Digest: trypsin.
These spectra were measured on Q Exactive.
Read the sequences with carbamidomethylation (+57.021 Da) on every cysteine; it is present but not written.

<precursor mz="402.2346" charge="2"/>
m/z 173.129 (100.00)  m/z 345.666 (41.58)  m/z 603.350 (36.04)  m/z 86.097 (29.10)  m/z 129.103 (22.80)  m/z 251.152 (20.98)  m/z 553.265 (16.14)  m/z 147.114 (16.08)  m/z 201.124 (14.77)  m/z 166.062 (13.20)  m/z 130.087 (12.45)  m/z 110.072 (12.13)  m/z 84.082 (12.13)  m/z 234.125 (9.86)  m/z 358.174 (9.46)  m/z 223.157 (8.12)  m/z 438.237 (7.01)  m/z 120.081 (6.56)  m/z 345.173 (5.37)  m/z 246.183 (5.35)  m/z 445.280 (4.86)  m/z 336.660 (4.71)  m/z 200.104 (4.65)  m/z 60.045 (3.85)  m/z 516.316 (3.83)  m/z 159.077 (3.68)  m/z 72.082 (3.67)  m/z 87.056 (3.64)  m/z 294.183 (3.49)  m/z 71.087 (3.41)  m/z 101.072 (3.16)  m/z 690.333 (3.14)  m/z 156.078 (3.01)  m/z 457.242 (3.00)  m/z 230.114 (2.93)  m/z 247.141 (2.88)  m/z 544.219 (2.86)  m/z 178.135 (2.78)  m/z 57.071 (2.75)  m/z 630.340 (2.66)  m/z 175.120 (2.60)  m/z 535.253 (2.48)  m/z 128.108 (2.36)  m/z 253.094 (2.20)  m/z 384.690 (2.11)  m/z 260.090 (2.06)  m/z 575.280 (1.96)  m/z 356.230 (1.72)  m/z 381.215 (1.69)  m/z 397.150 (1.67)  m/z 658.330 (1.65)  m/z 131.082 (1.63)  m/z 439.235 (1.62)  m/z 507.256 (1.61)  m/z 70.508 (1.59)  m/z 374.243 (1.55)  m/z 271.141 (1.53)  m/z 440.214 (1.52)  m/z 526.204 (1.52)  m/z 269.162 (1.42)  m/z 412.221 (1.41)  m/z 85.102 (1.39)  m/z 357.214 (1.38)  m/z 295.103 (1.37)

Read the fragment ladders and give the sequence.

Converting the precursor at m/z 402.2346 (2+) to neutral mass gives 802.455 Da.

y ladder, starting at 19.018 for water plus a proton, read from the C-terminus:
y1 147.114: +128.096 = K
y2 246.183: +99.069 = V
y3 374.243: +128.060 = Q
y4 445.280: +71.037 = A
y5 516.316: +71.036 = A
y6 603.350: +87.034 = S
Interval from the last y ion to the full peptide (MH+): 200.11 = a mass that would fit L/I + S, or T + V

That gives (200.11 Da)SAAQVK; these steps do not settle the rest.

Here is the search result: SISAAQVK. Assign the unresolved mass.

200.11: SI, 200.116 by calculation
Peptide mass: 802.455 Da (calculated).

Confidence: firm
Peak labels: {"60.045": "a1", "72.082": "imm. V", "84.082": "imm. K-NH3", "86.097": "imm. L/I", "101.072": "imm. Q", "129.103": "y1-H2O", "130.087": "y1-NH3", "131.082": "internal SA-CO", "147.114": "y1", "159.077": "internal SA", "173.129": "a2", "200.104": "internal AQ", "201.124": "b2", "230.114": "internal SAA", "246.183": "y2", "271.141": "internal AAQ", "356.230": "y3-H2O", "357.214": "y3-NH3", "358.174": "internal SAAQ", "374.243": "y3", "412.221": "b5-H2O", "445.280": "y4", "516.316": "y5", "603.350": "y6"}